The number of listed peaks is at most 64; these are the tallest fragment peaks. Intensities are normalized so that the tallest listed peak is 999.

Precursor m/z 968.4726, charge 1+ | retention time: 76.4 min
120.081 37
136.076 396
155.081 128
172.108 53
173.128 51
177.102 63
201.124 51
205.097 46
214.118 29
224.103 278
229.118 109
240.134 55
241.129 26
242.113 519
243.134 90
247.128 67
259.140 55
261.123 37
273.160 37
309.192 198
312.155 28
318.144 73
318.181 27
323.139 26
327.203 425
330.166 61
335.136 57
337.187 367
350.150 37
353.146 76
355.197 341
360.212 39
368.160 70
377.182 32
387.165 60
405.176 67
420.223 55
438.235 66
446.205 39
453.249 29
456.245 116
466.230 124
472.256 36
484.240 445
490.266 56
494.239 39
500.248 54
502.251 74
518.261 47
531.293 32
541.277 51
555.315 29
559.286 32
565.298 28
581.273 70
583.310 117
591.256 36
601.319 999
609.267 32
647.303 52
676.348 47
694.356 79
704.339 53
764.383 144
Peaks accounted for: 247.128 is y2+ | 360.212 is y3+ | 601.319 is y6+ | 764.383 is y7+ | 205.097 is b2+ | 368.160 is b3+ | 609.267 is b6+ | 229.118 is y2-H2O+ | 583.310 is y6-H2O+ | 591.256 is b6-H2O+ | 704.339 is b7-H2O+ | 177.102 is a2+ | 581.273 is a6+ | 224.103 is internal PGS-H2O | 242.113 is internal PGS | 312.155 is internal SIE-H2O | 318.144 is internal YPG | 330.166 is internal SIE | 355.197 is internal PGSI | 405.176 is internal YPGS | 484.240 is internal PGSIE | 120.081 is F immonium | 136.076 is Y immonium
Candidates, best first:
1. GFYPGSIEV (prob. 99%)
Monoisotopic mass: 967.4651 Da
Precursor mass error: +0.2 ppm
Matched intensity: 58%
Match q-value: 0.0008
Order not fixed by the main ion series: G1-F2, P4-S6, E8-V9

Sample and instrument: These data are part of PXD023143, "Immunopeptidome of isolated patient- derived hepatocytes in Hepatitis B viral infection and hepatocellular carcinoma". The sample material stems from Homo sapiens. No protease step here; the peptides were measured undigested. Spectra were acquired by HCD fragmentation; the instrument was Orbitrap Fusion Lumos.